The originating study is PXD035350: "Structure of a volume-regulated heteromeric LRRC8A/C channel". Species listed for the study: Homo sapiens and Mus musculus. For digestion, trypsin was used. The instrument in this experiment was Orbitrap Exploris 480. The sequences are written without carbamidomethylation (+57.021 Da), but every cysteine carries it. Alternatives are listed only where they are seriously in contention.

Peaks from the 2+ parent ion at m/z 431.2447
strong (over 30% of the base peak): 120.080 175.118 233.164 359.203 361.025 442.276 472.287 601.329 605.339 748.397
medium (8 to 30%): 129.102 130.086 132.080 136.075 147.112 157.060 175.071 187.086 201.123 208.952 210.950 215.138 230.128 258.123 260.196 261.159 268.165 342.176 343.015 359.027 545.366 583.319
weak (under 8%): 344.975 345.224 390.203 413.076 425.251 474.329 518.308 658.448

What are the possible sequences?
LFELPSR
Confidence: almost certain

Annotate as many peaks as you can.
imm. F 120.080, y5 601.329, a2 233.164, y4 472.287, y3 359.203, y6 748.397, y1 175.118, y3-NH3 342.176, b2 261.159, y5-H2O 583.319, b3 390.203

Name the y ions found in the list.
y1, y3, y4, y5 and y6.

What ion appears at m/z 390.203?
m/z 390.203 represents b3, namely the first 3 residues (LFE), charge 1+.

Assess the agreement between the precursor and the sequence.
The theoretical value, m/z 431.2451, yields a relative error of -0.9 ppm.

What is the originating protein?
Vacuolar protein sorting-associated protein 51 homolog (VPS51, Q9UID3, Homo sapiens), residues 180 to 186 (shared; other genes: 1).